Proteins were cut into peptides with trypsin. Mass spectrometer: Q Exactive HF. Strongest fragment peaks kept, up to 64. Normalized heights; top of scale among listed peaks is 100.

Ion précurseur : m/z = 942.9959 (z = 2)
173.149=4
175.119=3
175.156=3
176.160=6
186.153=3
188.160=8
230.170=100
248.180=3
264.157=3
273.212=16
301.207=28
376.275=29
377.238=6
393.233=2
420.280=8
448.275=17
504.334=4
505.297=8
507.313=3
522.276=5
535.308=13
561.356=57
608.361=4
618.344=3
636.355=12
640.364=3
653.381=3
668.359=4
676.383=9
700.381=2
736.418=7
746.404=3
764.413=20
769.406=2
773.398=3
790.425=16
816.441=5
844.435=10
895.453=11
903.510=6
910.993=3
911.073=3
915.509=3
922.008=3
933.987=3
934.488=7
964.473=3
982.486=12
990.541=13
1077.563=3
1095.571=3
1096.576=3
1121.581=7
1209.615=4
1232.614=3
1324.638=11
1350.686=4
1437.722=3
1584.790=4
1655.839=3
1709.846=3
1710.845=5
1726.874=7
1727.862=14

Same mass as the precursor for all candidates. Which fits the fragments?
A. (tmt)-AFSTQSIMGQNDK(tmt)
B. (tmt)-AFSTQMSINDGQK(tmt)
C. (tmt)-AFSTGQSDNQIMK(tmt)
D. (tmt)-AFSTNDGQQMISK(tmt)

B, which is (tmt)-AFSTQMSINDGQK(tmt).

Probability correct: 99%
Fragment ions: 230.17 intact tag; 273.21 a1; 301.21 b1; 376.28 y1; 420.28 a2; 448.28 b2; 504.33 y2; 507.31 a3; 535.31 b3; 561.36 y3; 608.36 a4; 618.34 b4-H2O; 636.36 b4; 676.38 y4; 736.42 a5; 746.40 b5-H2O; 764.41 b5; 773.40 y5-NH3; 790.43 y5; 895.45 b6; 903.51 y6; 933.99 prec-H2O++; 934.49 prec-NH3++; 964.47 b7-H2O; 982.49 b7; 990.54 y7; 1077.56 b8-H2O; 1095.57 b8; 1096.58 b8 13C; 1121.58 y8; 1209.62 b9; 1232.61 y9-NH3; 1324.64 b10; 1350.69 y10; 1437.72 y11; 1584.79 y12